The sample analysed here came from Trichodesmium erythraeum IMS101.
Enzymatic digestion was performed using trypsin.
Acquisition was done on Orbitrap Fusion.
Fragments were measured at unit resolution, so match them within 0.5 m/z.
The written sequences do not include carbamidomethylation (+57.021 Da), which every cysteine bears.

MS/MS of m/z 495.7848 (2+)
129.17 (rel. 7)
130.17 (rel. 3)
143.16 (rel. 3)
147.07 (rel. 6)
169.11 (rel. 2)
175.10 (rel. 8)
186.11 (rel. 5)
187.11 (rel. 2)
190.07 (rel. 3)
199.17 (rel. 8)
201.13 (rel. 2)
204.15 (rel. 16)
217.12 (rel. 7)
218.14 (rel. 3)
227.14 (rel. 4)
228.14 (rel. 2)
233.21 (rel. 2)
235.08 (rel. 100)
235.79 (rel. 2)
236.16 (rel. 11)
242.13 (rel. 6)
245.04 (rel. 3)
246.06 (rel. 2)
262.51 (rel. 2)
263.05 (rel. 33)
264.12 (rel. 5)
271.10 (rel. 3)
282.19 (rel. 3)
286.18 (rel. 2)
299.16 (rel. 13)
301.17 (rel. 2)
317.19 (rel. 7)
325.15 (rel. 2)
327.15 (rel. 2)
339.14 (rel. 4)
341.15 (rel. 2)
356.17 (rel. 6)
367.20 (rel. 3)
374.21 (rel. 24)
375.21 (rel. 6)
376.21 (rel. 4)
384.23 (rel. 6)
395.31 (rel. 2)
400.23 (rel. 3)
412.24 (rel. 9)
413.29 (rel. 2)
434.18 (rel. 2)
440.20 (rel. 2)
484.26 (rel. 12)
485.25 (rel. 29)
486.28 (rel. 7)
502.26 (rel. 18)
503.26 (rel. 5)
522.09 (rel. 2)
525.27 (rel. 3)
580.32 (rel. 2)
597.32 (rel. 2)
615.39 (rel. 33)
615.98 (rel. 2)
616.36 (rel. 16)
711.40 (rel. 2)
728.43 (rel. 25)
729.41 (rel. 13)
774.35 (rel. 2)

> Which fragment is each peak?
147.07 y1, 204.15 y2, 317.19 y3, 374.21 y4, 502.26 y5, 615.39 y6, 728.43 y7, 263.05 b2, 186.11 y2-H2O, 299.16 y3-H2O, 484.26 y5-H2O, 485.25 y5-NH3, 597.32 y6-H2O, 245.04 b2-H2O, 235.08 a2, 375.21 y4 isotope, 486.28 y5-NH3 isotope, 503.26 y5 isotope, 729.41 y7 isotope

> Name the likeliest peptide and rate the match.
  DFLIQGLGK (high)

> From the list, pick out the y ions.
y1, y2, y3, y4, y5, y6 and y7.